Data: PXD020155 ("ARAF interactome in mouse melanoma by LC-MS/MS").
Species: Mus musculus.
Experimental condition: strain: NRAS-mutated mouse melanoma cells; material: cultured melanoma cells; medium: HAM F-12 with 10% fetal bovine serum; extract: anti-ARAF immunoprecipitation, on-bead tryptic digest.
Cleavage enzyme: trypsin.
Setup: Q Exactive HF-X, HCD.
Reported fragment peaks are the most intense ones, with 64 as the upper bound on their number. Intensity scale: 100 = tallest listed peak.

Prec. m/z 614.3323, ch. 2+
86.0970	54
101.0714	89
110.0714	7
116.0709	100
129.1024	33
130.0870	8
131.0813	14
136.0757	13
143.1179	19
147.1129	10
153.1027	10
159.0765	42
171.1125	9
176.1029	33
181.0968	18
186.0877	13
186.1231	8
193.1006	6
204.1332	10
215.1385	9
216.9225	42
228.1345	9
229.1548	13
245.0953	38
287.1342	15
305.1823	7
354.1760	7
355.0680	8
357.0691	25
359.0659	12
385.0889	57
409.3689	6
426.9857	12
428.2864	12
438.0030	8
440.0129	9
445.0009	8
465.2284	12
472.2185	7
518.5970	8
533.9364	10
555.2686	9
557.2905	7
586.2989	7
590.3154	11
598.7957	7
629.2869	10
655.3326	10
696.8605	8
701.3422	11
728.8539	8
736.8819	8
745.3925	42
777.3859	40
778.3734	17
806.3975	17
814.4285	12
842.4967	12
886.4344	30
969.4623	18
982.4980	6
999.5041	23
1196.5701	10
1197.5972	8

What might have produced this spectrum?
AVQSNEKEILP
ID confidence: 99%
Other possibilities: nothing close

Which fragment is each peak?
L/I immonium at 86.0970 | Q immonium at 101.0714 | y1 at 116.0709 | a2 at 143.1179 | b2-H2O at 153.1027 | b2 at 171.1125 | y2 at 229.1548 | b6 at 629.2869 | b8 at 886.4344 | b9-NH3 at 982.4980 | b9 at 999.5041
Probably mixed in: TGQPM(ox)INLYTDRETGK, 3+, precursor 613.97. Ions: y1 at 147.1129 | b2 at 159.0765 | y2 at 204.1332 | b3 at 287.1342 | y3 at 305.1823 | y7 at 806.3975 | y8 at 969.4623